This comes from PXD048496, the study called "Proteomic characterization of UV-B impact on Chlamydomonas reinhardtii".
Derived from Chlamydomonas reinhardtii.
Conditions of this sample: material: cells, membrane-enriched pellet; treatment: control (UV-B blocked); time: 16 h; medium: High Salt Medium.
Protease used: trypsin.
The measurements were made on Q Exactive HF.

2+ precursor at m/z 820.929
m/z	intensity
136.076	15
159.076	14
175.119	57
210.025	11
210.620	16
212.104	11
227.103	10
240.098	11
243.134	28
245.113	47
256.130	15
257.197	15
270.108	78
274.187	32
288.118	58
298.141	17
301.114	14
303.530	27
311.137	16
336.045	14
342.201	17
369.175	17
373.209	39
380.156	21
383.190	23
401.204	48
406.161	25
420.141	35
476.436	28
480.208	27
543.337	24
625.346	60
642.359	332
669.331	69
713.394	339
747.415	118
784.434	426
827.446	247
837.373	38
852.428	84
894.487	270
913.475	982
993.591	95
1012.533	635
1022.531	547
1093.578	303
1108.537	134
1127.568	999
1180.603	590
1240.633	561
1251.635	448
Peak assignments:
159.076,b2
175.119,y1
243.134,int(EL)
270.108,b3-H2O
274.187,y2
288.118,b3
342.201,int(LLD)
369.175,int(EAAP)
373.209,a4
383.190,b4-H2O
401.204,b4
642.359,y6
713.394,y7
784.434,y8
913.475,y9
1012.533,y10
1127.568,y11
1240.633,y12
Best candidate: ASELLDVEAAPAAEVR
Reliability: firm, 99%
Competing matches: -
Mods: none
Theoretical neutral mass: 1639.8417 Da
Backbone bonds with an ion: 11 of 15
Protein: Uncharacterized protein (CHLRE_12g507550v5, A0A2K3D2U2)
Location: 111-126
Species: Chlamydomonas reinhardtii
Observed mass: 1639.843 Da
Order taken from the database: A1-S2, P11-E14